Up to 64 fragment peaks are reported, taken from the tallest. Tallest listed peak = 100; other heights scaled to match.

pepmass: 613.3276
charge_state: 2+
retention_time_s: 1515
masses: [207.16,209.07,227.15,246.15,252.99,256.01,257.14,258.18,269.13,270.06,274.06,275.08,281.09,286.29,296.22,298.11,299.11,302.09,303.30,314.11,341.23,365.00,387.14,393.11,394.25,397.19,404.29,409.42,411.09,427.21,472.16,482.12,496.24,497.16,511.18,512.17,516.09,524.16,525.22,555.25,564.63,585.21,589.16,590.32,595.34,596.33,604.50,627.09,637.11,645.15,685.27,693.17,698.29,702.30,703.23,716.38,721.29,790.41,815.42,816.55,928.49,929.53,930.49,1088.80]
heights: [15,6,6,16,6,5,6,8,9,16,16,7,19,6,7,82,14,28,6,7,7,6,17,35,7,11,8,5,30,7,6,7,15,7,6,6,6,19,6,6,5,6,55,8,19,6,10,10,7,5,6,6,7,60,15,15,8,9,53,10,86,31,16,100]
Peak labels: 404.29 y(3) +TQR | 589.16 y(5) +GQ | 702.30 y(6) +L | 815.42 y(7) +I | 928.49 y(8) +L | 298.11 b(2) +HC(cam) | 411.09 b(3) +L | 524.16 b(4) +I | 387.14 y(3)-NH3 | 685.27 y(6)-NH3 | 393.11 b(3)-H2O | 270.06 a(2) | 496.24 a(4) | 604.50 prec-H2O++ | 394.25 b(3)-H2O 13C | 525.22 b(4) 13C | 590.32 y(5) 13C | 703.23 y(6) 13C | 816.55 y(7) 13C | 929.53 y(8) 13C
Suggested sequence: HC(cam)LILGQTQR
Certainty: very high
Elemental formula: C51H88N18O15S
Theoretical neutral mass: 1224.6397 Da
Error: +0.8 ppm
Bonds covered: 5 of 9
Protein match: ESX secretion system protein YukB (yukB, C0SPA7)
Location: 1288-1297
Protein's organism: Bacillus subtilis
Precursor neutral mass: 1224.641 Da

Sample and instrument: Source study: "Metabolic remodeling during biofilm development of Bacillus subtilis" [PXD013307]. Sample source (organism): Bacillus subtilis subsp. subtilis NCIB 3610 = ATCC 6051 = DSM 10. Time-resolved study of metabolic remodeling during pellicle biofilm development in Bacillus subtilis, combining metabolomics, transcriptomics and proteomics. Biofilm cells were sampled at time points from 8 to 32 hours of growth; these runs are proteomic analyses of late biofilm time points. The sample: strain: NCIB 3610; material: pellicle biofilm cells; time: 28 h. The digesting enzyme was trypsin. Ions fragmented via HCD. MS2 resolution: low (0.5 m/z tolerance).